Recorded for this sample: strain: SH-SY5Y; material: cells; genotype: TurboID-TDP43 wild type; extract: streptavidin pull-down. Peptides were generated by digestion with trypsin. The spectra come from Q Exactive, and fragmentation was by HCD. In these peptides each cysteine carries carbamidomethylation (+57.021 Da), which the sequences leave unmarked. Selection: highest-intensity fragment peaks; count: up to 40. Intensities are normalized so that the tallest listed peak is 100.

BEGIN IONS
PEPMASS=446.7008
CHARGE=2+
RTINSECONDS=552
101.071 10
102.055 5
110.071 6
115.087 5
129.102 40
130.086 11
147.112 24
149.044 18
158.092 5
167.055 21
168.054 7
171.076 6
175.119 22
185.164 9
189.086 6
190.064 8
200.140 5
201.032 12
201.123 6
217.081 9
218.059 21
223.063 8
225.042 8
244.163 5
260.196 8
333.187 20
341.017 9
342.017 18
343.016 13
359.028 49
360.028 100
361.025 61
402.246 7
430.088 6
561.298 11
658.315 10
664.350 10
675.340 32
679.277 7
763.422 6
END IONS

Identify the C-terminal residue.
Arginine (R)

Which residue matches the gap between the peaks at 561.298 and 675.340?
Gap: 114.042 | Match: asparagine (N) | Residue mass: 114.043

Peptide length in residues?
Its length is 8 residues.

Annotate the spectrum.
y1 +R 175.12 | y3 +SA 333.19 | y5 +LD 561.30 | y6 +N 675.34 | b2 +GC 218.06 | y1-NH3 158.09 | y6-NH3 658.32 | a2 190.06

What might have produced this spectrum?
GCNLDSAR, firm, 98%

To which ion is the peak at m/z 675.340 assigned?
m/z 675.340: y6, the last 6 residues (NLDSAR), charge 1+.

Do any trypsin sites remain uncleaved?
None present.

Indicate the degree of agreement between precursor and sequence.
The calculated m/z equals 446.7007; accordingly, the error equals +0.2 ppm.